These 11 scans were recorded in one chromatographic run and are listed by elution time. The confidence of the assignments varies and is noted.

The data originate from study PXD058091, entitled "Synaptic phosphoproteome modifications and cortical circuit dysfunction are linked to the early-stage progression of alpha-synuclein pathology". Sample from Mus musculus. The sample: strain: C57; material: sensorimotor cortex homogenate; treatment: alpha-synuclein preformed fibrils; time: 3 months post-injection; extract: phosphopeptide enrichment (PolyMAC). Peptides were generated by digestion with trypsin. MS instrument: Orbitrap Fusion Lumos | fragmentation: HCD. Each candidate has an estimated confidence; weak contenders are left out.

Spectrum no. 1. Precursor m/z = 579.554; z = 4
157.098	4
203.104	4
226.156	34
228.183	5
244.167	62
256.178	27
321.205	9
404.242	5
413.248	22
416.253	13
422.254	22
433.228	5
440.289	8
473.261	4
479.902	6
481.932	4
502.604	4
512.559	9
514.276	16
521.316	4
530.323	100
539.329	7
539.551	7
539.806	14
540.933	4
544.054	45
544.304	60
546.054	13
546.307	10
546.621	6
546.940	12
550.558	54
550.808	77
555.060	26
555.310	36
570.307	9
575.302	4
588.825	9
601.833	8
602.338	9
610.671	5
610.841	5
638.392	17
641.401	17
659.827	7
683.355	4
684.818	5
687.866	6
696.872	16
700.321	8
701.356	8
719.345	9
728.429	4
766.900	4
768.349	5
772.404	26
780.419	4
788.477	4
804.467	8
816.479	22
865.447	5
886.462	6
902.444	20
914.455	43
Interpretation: SGPKPFSAPKPQTS(+79.97)PSPKPATK
Assignment confidence: more likely than not, 75%
Could also be: SGPKPFSAPKPQT(+79.97)SPSPKPATK, less likely, 15%
Measured neutral mass: 2314.187 Da
Fragment ions, assuming the first: 321.21 is y6++; 404.24 is y8-H2O++; 413.25 is y8++; 416.25 is y4; 555.06 is precursor-H3PO4++++; 555.31 is precursor-H3PO4++++ isotope; 575.30 is precursor-NH3++++; 610.84 is y12-H3PO4++; 641.40 is y6; 659.83 is y12++; 683.36 is b7-H2O; 696.87 is b14-H3PO4++; 728.43 is y7; 772.40 is b8

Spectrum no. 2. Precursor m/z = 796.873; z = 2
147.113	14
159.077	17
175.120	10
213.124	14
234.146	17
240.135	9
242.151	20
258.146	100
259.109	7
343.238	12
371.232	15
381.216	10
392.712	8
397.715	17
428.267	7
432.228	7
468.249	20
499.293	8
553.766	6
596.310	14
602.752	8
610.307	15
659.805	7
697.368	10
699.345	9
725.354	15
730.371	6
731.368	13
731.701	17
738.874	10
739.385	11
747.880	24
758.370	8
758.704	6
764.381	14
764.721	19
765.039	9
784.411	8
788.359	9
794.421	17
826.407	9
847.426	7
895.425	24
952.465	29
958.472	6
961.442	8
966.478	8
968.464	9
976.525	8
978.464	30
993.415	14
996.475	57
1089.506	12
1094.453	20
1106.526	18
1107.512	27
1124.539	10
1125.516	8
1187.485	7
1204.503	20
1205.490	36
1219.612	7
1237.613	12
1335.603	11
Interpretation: TGVIQTS(+79.97)TEQSFSK
Assignment confidence: highly likely, 85%
Could also be: none in contention
Modified residues: phosphorylation on S7
Calculated monoisotopic mass: 1591.7131 Da
Cleavages seen: 12 of 13
Measured neutral mass: 1591.731 Da
Order not fixed by the main ion series: T1-G2
Fragment ions: 147.11 is y1; 159.08 is b2; 234.15 is y2; 240.14 is b3-H2O; 242.15 is IQ internal; 258.15 is b3; 343.24 is a4; 371.23 is b4; 381.22 is y3; 468.25 is y4; 499.29 is b5; 596.31 is y5; 602.75 is y10-H2O++; 697.37 is y13-H3PO4++; 725.35 is y6; 747.88 is precursor-H3PO4++; 788.36 is precursor-NH3++; 826.41 is y7; 895.43 is y8-H3PO4; 993.42 is y8; 996.48 is y9-H3PO4; 1094.45 is y9; 1124.54 is y10-H3PO4; 1204.50 is y10-H2O; 1205.49 is y10-NH3; 1237.61 is y11-H3PO4; 1335.60 is y11

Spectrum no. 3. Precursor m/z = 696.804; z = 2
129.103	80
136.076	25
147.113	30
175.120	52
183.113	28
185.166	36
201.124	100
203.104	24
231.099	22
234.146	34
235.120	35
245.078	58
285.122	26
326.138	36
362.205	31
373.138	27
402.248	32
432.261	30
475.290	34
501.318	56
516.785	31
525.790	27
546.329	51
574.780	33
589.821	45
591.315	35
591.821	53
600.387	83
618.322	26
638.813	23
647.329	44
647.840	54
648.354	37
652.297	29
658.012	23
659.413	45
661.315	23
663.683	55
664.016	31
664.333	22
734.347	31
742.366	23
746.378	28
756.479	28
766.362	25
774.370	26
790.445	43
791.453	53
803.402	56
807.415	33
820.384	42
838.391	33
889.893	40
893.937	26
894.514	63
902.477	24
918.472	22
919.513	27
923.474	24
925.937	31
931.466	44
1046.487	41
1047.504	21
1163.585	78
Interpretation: GAS(+79.97)SSS(+79.97)GVVVQVR
Assignment confidence: about even, 45%
Could also be: GASS(+79.97)SS(+79.97)GVVVQVR, less likely, 25%; GASSS(+79.97)S(+79.97)GVVVQVR, less likely, 10%; GASS(+79.97)S(+79.97)SGVVVQVR, less likely, 5%
Measured neutral mass: 1391.593 Da
Fragment ions, assuming the first: 175.12 is y1; 285.12 is b4-H3PO4; 402.25 is y3; 501.32 is y4; 600.39 is y5; 756.48 is y7; 923.47 is y8
Probable co-eluting peptide: EVDEQMLAIQSK (2+), giving 147.11 is y1; 234.15 is y2; 362.21 is y3; 475.29 is y4; 546.33 is y5; 659.41 is y6

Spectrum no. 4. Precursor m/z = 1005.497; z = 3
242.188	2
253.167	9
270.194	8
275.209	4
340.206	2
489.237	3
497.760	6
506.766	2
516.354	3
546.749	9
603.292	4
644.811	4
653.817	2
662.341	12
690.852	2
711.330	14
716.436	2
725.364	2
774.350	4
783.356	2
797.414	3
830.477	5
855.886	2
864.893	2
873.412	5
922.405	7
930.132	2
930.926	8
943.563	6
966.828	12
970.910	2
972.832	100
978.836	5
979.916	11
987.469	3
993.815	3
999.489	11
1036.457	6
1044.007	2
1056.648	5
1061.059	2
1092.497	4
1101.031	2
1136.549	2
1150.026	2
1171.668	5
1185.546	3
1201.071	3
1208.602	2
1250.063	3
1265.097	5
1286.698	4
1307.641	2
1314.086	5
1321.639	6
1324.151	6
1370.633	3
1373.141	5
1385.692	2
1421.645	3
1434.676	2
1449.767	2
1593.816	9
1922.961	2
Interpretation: LRPSRS(+79.97)AEDLTDGSYDDILNAEQLKK
Assignment confidence: about even, 55%
Could also be: LRPS(+79.97)RSAEDLTDGSYDDILNAEQLKK, about even, 45%
Measured neutral mass: 3013.469 Da
Fragment ions, assuming the first: 242.19 is LK internal; 253.17 is b2-NH3; 270.19 is b2; 275.21 is y2; 340.21 is b6-H3PO4++; 489.24 is b8++; 497.76 is b9-H3PO4++; 516.35 is y4; 546.75 is b9++; 603.29 is b10++; 644.81 is b11-H2O++; 653.82 is b11++; 662.34 is b12-H3PO4++; 690.85 is b13-H3PO4++; 711.33 is b12++; 716.44 is y6; 774.35 is b14-H2O++; 783.36 is b14++; 797.41 is y14++; 830.48 is y7; 855.89 is b15-H2O++; 864.89 is b15++; 873.41 is b16-H3PO4++; 922.41 is b16++; 930.93 is b17-H3PO4++; 943.56 is y8; 970.91 is b17-H2O++; 972.83 is precursor-H3PO4+++; 979.92 is b17++; 987.47 is b18-H3PO4++; 999.49 is precursor-H2O+++; 1036.46 is b18++; 1044.01 is b19-H3PO4++; 1056.65 is y9; 1092.50 is b9; 1101.03 is b20-H3PO4++; 1136.55 is b21-H3PO4++; 1150.03 is b20++; 1171.67 is y10; 1185.55 is b21++; 1201.07 is b22-H3PO4++; 1250.06 is b22++; 1265.10 is b23-H3PO4++; 1286.70 is y11; 1314.09 is b23++; 1321.64 is b24-H3PO4++; 1324.15 is y24-H3PO4++; 1370.63 is b24++; 1373.14 is y24++; 1385.69 is b25-H3PO4++; 1421.65 is b12; 1434.68 is b25++; 1449.77 is y12; 1593.82 is y14

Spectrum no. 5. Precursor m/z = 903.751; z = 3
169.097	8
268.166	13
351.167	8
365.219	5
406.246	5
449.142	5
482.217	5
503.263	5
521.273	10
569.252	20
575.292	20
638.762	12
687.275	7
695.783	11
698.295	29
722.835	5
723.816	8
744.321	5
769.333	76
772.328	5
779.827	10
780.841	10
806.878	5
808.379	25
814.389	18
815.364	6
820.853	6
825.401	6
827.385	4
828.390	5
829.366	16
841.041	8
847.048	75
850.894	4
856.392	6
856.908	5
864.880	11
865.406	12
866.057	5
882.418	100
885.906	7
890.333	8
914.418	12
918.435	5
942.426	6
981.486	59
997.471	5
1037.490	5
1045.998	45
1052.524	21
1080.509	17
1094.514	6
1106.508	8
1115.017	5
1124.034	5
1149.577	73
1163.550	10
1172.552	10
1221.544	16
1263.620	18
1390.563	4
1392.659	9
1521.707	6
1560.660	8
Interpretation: LGPPSS(+79.97)PSAADKEENPAVLAESC(+57.02)FR
Assignment confidence: almost certain, 98%
Could also be: none in contention
Modified residues: phosphorylation on S6 and carbamidomethylation on C23
Calculated monoisotopic mass: 2708.2153 Da
Cleavages seen: 19 of 24
Measured neutral mass: 2708.231 Da
Order not fixed by the main ion series: S5-S6, S8-A9, A10-D11, C23-R25
Fragment ions: 169.10 is PA internal; 268.17 is b3; 365.22 is b4; 449.14 is PPSS(+79.97) internal; 482.22 is y3; 521.27 is b6-H3PO4; 569.25 is y4; 575.29 is y10++; 698.30 is y5; 723.82 is b14++; 769.33 is y6; 772.33 is b15-NH3++; 780.84 is b15++; 820.85 is b16-NH3++; 825.40 is y14++; 829.37 is b16++; 847.05 is y23+++; 864.88 is b17++; 866.06 is y24+++; 882.42 is y7; 914.42 is b18++; 918.44 is y16++; 981.49 is y8; 997.47 is y18++; 1037.49 is y19-NH3++; 1046.00 is y19++; 1052.52 is y9; 1080.51 is y20-H3PO4++; 1124.03 is y21-H3PO4++; 1149.58 is y10; 1172.55 is y22-H3PO4++; 1221.54 is y22++; 1263.62 is y11; 1392.66 is y12; 1521.71 is y13; 1560.66 is b15

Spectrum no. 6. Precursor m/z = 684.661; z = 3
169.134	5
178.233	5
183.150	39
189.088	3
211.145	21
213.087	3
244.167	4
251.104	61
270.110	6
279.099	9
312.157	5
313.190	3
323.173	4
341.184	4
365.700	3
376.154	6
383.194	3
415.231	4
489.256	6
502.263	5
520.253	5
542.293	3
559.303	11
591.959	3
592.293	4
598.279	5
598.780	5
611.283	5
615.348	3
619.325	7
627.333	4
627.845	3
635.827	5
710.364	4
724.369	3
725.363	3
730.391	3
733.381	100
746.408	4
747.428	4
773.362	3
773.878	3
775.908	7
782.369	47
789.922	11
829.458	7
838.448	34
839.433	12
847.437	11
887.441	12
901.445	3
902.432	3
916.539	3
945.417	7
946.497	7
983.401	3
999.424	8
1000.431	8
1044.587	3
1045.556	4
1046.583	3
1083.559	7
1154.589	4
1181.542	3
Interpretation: DYPLPDVAHVTMLSAS(+79.97)QK
Assignment confidence: more likely than not, 75%
Could also be: DYPLPDVAHVTMLS(+79.97)ASQK, less likely, 20%
Measured neutral mass: 2050.961 Da
Fragment ions, assuming the first: 183.15 is PL-CO internal; 211.15 is PL internal; 213.09 is PD internal; 251.10 is a2; 279.10 is b2; 312.16 is PDV internal; 376.15 is b3; 383.19 is PDVA internal; 415.23 is y4-H3PO4; 502.26 is y5-H3PO4; 520.25 is PDVAH internal; 542.29 is y10-H3PO4++; 591.96 is y16+++; 592.29 is y16+++ isotope; 615.35 is y6-H3PO4; 619.33 is PDVAHV internal; 627.33 is y12-H3PO4++; 733.38 is y14-H3PO4++; 773.36 is y14-H2O++; 782.37 is y14++; 789.92 is y15-H3PO4++; 838.45 is y16-H3PO4++; 847.44 is y8-H3PO4; 887.44 is y16++; 945.42 is y8; 946.50 is y9-H3PO4; 1083.56 is y10-H3PO4; 1181.54 is y10

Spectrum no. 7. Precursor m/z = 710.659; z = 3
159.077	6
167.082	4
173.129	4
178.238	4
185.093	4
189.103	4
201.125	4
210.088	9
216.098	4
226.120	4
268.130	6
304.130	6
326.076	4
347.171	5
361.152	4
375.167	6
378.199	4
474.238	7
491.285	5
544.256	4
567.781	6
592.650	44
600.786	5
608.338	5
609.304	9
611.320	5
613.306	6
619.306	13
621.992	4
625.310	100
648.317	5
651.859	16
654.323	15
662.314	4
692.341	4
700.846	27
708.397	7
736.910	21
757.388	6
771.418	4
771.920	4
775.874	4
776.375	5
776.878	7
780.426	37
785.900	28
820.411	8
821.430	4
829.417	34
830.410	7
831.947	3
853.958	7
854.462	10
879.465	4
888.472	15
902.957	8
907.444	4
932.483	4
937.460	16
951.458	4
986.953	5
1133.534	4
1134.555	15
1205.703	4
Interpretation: ASS(+79.97)FSGISILTRGDS(+79.97)IGSSK
Assignment confidence: more likely than not, 75%
Could also be: ASS(+79.97)FSGISILT(+79.97)RGDSIGSSK, less likely, 20%
Measured neutral mass: 2128.955 Da
Fragment ions, assuming the first: 159.08 is b2; 173.13 is IS-CO internal; 201.13 is IS internal; 326.08 is b3; 375.17 is b4-H3PO4; 378.20 is y4; 491.29 is y5; 600.79 is y11++; 608.34 is y12-H3PO4++; 648.32 is y12-H2O++; 651.86 is y13-H3PO4++; 692.34 is y13-NH3++; 700.85 is y13++; 708.40 is y14-H3PO4++; 736.91 is y15-H3PO4++; 757.39 is y14++; 780.43 is y16-H3PO4++; 785.90 is y15++; 820.41 is y16-H2O++; 829.42 is y16++; 853.96 is y17-H3PO4++; 854.46 is y17-H3PO4++ isotope; 902.96 is y17++; 937.46 is y18-H3PO4++

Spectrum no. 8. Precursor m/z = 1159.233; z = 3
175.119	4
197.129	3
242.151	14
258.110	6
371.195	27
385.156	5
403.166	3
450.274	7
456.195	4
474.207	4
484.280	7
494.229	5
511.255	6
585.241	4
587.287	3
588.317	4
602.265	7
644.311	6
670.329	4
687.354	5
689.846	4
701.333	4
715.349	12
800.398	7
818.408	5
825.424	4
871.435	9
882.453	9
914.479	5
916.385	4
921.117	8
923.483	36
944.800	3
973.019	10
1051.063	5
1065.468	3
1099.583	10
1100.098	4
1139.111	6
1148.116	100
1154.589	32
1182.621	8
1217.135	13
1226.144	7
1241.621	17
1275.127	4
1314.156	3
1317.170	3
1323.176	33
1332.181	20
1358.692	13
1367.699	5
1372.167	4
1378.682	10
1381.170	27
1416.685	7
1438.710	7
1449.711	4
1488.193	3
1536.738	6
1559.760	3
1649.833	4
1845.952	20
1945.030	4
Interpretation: LQELC(+57.02)APDSS(+79.97)PPGVVPVLSAHSPSVGSEYFIR
Assignment confidence: highly likely, 95%
Could also be: none in contention
Modified residues: carbamidomethylation on C5 and phosphorylation on S10
Calculated monoisotopic mass: 3474.6531 Da
Cleavages seen: 19 of 31
Measured neutral mass: 3474.677 Da
Order not fixed by the main ion series: L1-Q2, P7-D8, S9-S10, G13-V14, P16-V17, P23-V25, G26-I31
Fragment ions: 175.12 is y1; 197.13 is VP internal; 242.15 is b2; 258.11 is QE internal; 371.20 is b3; 385.16 is ELC(+57.02)-H2O internal; 403.17 is ELC(+57.02) internal; 450.27 is PPGVV internal; 474.21 is ELC(+57.02)A internal; 484.28 is b4; 644.31 is b5; 687.35 is a6; 689.85 is y12++; 715.35 is b6; 825.42 is y15++; 871.44 is y7; 914.48 is y17-H2O++; 923.48 is y17++; 973.02 is y18++; 1051.06 is y20++; 1099.58 is y21++; 1139.11 is y22-H2O++; 1148.12 is y22++; 1154.59 is y10; 1182.62 is y23-H3PO4++; 1226.14 is y24-H3PO4++; 1241.62 is y11; 1275.13 is y24++; 1332.18 is y26-H3PO4++; 1367.70 is y27-H3PO4++; 1372.17 is y26-H2O++; 1378.68 is y12; 1381.17 is y26++; 1416.69 is y27++; 1449.71 is y13; 1488.19 is y28-NH3++; 1536.74 is y14; 1649.83 is y15; 1845.95 is y17; 1945.03 is y18

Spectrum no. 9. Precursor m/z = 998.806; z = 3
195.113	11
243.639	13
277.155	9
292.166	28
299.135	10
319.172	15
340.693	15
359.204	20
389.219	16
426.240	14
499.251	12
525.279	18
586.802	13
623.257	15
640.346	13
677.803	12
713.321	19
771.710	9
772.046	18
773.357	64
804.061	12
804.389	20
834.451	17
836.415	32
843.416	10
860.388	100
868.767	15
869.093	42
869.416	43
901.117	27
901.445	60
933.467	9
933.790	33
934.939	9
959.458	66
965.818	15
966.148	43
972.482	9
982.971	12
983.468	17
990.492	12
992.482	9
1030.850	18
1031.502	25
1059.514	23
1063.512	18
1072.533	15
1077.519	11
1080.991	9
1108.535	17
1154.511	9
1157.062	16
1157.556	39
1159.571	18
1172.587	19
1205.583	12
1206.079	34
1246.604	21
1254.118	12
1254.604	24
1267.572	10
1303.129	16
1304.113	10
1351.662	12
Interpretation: IYIDS(+79.97)PTNTSISAASFSSLVSPQGGDGSR
Assignment confidence: more likely than not, 75%
Could also be: none in contention
Measured neutral mass: 2993.396 Da
Fragment ions: 277.16 is b2; 319.17 is y3; 773.36 is y8; 860.39 is y9; 959.46 is y10; 966.15 is precursor-H3PO4+++; 1072.53 is y11; 1159.57 is y12; 1246.60 is y13; 1267.57 is b11-H2O

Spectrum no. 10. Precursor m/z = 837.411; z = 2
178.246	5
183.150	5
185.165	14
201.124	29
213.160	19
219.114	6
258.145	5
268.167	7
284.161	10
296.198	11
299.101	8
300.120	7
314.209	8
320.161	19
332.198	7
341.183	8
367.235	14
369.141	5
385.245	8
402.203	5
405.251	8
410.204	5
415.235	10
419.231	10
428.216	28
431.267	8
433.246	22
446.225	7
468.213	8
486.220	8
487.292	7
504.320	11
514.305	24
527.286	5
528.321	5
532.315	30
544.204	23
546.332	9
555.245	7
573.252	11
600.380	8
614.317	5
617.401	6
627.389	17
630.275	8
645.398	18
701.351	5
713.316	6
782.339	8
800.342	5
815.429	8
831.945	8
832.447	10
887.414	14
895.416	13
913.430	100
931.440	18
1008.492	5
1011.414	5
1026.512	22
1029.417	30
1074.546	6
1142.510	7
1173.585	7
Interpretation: VLTAFLPDSSVSGTS(+79.97)L
Assignment confidence: highly likely, 85%
Could also be: none in contention
Modified residues: phosphorylation on S15
Calculated monoisotopic mass: 1672.7961 Da
Cleavages seen: 7 of 15
Measured neutral mass: 1672.807 Da
Order not fixed by the main ion series: V1-L2, P7-V11, S12-T14, S15-L16
Fragment ions: 185.17 is a2; 201.12 is y2-H3PO4; 213.16 is b2; 296.20 is b3-H2O; 299.10 is y2; 300.12 is PDS internal; 314.21 is b3; 320.16 is TAF internal; 332.20 is AFL internal; 367.24 is b4-H2O; 385.25 is b4; 433.25 is LTAF internal; 446.23 is y5-H3PO4; 486.22 is PDSSV internal; 504.32 is a5; 514.31 is b5-H2O; 532.32 is b5; 544.20 is y5; 573.25 is PDSSVS internal; 617.40 is a6; 627.39 is b6-H2O; 645.40 is b6; 931.44 is y10-H3PO4; 1011.41 is y10-H2O; 1029.42 is y10; 1142.51 is y11

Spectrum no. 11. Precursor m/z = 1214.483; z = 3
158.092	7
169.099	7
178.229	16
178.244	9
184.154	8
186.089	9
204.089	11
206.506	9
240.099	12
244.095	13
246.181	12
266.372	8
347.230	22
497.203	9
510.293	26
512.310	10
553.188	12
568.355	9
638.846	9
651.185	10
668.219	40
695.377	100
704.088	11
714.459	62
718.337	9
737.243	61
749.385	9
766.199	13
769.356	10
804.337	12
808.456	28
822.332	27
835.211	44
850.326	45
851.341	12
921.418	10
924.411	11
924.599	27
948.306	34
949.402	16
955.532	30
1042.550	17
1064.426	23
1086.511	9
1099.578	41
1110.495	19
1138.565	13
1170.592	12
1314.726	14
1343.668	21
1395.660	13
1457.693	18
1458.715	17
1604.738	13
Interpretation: (-17.03)-QQES(+79.97)DDS(+79.97)LVDYGEGGEGQFNEDGSFIGQYTVK
Assignment confidence: highly likely, 95%
Could also be: (-17.03)-QQES(+79.97)DDSLVDY(+79.97)GEGGEGQFNEDGSFIGQYTVK, less likely, 5%
Modified residues: cyclisation to pyroglutamate on the N-terminus, phosphorylation on S4 and phosphorylation on S7
Calculated monoisotopic mass: 3640.4080 Da
Cleavages seen: 13 of 31
Measured neutral mass: 3640.427 Da
Order not fixed by the main ion series: Q1-Q2, E3-D6, S7-Q18, E21-D22, G27-Q28, V31-K32
Fragment ions, assuming the first: 158.09 is GQ-CO internal; 186.09 is GQ internal; 240.10 is b2; 244.10 is NE internal; 246.18 is y2; 347.23 is y3; 510.29 is y4; 553.19 is b5-H3PO4; 668.22 is b6-H3PO4; 695.38 is y6; 766.20 is b6; 808.46 is y7; 835.21 is b7-H3PO4; 948.31 is b8-H3PO4; 955.53 is y8; 1042.55 is y9; 1099.58 is y10; 1343.67 is y12; 1457.69 is y13; 1604.74 is y14